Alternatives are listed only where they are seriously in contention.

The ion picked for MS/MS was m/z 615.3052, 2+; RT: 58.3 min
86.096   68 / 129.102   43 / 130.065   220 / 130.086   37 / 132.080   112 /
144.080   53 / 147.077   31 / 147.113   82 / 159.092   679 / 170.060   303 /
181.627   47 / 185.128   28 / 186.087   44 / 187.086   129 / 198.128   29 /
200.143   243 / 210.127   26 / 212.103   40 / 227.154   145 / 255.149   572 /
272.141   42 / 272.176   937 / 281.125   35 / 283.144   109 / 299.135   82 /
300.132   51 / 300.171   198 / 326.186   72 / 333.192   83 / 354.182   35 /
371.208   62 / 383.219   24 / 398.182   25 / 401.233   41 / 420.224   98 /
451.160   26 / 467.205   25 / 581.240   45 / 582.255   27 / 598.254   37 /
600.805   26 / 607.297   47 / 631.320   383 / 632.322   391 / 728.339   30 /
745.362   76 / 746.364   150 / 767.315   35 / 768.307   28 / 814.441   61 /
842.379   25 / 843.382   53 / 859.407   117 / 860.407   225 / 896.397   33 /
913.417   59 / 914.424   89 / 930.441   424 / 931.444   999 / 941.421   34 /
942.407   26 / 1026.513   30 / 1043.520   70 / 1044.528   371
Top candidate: WLANNPNSWK
Probability correct: 99%
Also possible: none
PTMs: none | Formula: C57H80N16O15 | Calculated mass: 1228.5989 Da | Precursor mass error: -2.5 ppm | Intensity explained: 42% | Cleavages seen: 8 of 9 | Neutral mass: 1228.596 Da | Termini: one end was not made by the enzyme | Residues whose order the peaks leave open: P6-N7
Peak identities: Imm-L/I (86.10) | y1-H2O (129.10) | y1-NH3 (130.09) | y1 (147.11) | Imm-W (159.09) | a2 (272.18) | PNS-H2O internal (281.13) | PNS internal (299.14) | ANN internal (300.13) | b2 (300.17) | y2 (333.19) | b3 (371.21) | y3 (420.22) | y5 (631.32) | y6-NH3 (728.34) | y6 (745.36) | y7-NH3 (842.38) | y7 (859.41) | y8-NH3 (913.42) | y8 (930.44) | y9 (1043.52)

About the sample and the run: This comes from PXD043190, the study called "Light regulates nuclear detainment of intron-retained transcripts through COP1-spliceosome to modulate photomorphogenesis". Taxonomy: Arabidopsis thaliana. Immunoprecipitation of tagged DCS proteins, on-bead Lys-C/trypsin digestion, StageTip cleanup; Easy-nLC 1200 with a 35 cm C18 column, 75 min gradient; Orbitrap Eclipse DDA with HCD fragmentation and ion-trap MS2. Sample details: genotype: DCS2 overexpression (YFP tag); treatment: immunoprecipitation bait DCS2 (YFP tag). Cleavage enzyme: trypsin. Fragmentation technique: HCD.